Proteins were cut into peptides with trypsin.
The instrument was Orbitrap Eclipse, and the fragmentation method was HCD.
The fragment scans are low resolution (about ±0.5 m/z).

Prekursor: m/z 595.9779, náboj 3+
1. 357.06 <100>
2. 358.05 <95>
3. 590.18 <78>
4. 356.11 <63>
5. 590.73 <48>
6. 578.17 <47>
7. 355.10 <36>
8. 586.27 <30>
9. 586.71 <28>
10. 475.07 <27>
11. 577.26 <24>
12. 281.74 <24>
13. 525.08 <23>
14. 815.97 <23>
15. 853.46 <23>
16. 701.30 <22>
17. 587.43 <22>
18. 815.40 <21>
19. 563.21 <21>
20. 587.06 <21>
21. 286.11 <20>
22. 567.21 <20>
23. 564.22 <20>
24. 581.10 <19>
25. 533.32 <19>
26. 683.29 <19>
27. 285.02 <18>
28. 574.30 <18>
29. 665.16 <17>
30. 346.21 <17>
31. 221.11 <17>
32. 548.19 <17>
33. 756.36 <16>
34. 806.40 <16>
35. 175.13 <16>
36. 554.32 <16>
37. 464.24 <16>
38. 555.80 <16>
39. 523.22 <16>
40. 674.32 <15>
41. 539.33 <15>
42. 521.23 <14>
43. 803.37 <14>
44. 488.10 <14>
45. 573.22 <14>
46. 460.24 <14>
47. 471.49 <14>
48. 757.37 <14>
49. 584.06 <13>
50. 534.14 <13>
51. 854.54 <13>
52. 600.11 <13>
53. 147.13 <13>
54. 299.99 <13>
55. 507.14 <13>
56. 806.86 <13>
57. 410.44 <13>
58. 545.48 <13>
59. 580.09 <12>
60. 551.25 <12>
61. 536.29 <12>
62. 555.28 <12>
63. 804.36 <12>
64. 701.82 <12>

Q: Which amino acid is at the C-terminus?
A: The residue is arginine (R).

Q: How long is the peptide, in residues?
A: 17 amino acid residues.

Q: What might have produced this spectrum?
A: RVEGPGSLGLEESGSRR
ID confidence: almost certain
Other possibilities: -

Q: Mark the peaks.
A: a3 357.06; prec-18^3+ 590.18; b6-18 578.17; b9 853.46; y14^2+ 701.30; y16^2+ 815.40; b7 683.29; b16^2+ or y16-18^2+ 806.40; y1 175.13; b5 539.33; y7-17 803.37; b9 iso1 854.54

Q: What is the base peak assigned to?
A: That peak, m/z 357.06, is a3: the first 3 residues (RVE), charge 1+, minus CO.

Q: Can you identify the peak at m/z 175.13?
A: m/z 175.13 is y1: the last residue (R), charge 1+.

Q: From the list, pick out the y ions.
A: y1, y14 and y16.